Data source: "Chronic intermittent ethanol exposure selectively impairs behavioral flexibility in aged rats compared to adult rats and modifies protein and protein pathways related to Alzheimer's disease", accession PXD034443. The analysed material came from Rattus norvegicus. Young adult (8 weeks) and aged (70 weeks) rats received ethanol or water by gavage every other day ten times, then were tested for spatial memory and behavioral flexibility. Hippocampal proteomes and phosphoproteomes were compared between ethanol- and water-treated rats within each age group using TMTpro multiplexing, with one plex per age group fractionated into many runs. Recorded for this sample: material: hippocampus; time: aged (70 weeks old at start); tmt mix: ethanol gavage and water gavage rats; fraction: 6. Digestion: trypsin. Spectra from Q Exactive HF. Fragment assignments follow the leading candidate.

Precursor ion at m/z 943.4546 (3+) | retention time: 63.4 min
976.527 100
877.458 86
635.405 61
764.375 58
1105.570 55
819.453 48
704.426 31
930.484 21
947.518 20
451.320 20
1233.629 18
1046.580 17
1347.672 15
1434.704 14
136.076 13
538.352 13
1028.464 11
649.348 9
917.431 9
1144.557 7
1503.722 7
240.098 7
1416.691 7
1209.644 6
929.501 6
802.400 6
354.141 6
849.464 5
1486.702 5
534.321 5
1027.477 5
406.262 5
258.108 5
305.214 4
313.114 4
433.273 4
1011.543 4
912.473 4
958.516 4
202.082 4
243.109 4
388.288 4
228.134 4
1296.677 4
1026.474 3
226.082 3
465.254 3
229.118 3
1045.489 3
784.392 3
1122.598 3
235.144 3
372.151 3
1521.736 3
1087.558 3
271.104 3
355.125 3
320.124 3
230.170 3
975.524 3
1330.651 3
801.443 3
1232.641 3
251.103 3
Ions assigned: 451.32 [y1 +K(tmtpro)]; 538.35 [y2 +S]; 635.41 [y3 +P]; 802.40 [y4 +S(ph)]; 917.43 [y5 +D]; 1045.49 [y6 +Q]; 1144.56 [y7 +V]; 406.26 [b1 +(tmtpro)-T]; 534.32 [b2 +Q]; 649.35 [b3 +D]; 764.38 [b4 +D]; 877.46 [b5 +L]; 976.53 [b6 +V]; 1105.57 [b7 +E]; 1233.63 [b8 +Q]; 1347.67 [b9 +N]; 1434.70 [b10 +S]; 1521.74 [b11 +S]; 704.43 [y4-H3PO4]; 784.39 [y4-H2O]; 819.45 [y5-H3PO4]; 947.52 [y6-H3PO4]; 1027.48 [y6-H2O]; 1028.46 [y6-NH3]; 1046.58 [y7-H3PO4]; 1209.64 [y8-H3PO4]; 1296.68 [y9-H3PO4]; 958.52 [b6-H2O]; 1087.56 [b7-H2O]; 1330.65 [b9-NH3]; 1416.69 [b10-H2O]; 1503.72 [b11-H2O]; 849.46 [a5]; 202.08 [NS internal]; 228.13 [VQ internal]; 229.12 [DL internal]; 240.10 [EQ-H2O internal]; 243.11 [QN internal]; 251.10 [SY internal]; 258.11 [EQ internal]; 354.14 [EQN-H2O internal]; 372.15 [EQN internal]; 136.08 [immonium Y]; 305.21 [intact tag]
What it could be:
  (tmtpro)-TQDDLVEQNSSYVQDS(ph)PSK(tmtpro) (confidence 99%)
Chemical formula: C104[13C]14H189N26[15N]4O47P
Monoisotopic mass: 2827.3410 Da
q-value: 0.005
Source protein: mRNA cap guanine-N(7) methyltransferase (Rnmt, Q5U2U7)
Protein positions: 43-61
Species: Rattus norvegicus
Observed mass: 2827.342 Da
Order not fixed by the main ion series: none